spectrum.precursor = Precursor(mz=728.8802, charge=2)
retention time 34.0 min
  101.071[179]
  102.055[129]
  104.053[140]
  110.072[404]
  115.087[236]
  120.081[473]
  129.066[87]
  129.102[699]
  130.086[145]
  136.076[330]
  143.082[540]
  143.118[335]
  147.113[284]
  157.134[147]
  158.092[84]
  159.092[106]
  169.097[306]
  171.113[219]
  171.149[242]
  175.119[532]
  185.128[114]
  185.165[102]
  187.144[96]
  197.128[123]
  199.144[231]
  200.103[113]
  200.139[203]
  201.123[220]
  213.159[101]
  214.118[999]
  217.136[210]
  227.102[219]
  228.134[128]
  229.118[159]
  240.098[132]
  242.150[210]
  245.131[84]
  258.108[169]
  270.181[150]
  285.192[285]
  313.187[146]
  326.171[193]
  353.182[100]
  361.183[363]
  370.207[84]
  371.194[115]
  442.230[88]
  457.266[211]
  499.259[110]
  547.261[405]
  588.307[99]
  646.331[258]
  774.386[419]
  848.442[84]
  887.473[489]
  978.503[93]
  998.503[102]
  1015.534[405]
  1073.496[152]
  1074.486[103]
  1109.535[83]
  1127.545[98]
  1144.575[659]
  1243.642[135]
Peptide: AAAVEQLQVWGER
P(correct): 0.99
Formula: C64H101N19O20
Precursor error: -0.8 ppm
Neutral mass: 1455.746 Da
Ions assigned: Q immonium at 101.071; E immonium at 102.055; a2 at 115.087; b2 at 143.082; internal-AV-CO at 143.118; y1-NH3 at 158.092; W immonium at 159.092; internal-AV at 171.113; y1 at 175.119; internal-QV-CO at 200.139; internal-VE-CO at 201.123; b3 at 214.118; internal-QV at 228.134; internal-VE at 229.118; internal-EQ-H2O at 240.098; internal-QL at 242.150; internal-EQ at 258.108; a4 at 285.192; b4 at 313.187; internal-EQL-H2O at 353.182; y3 at 361.183; internal-QLQ at 370.207; internal-EQL at 371.194; b5 at 442.230; y8-H2O²⁺ at 499.259; y4 at 547.261; y5 at 646.331; y6 at 774.386; y7 at 887.473; y8-NH3 at 998.503; y8 at 1015.534; y9-NH3 at 1127.545; y9 at 1144.575; y10 at 1243.642

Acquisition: Digestion: trypsin. Instrument: Q Exactive.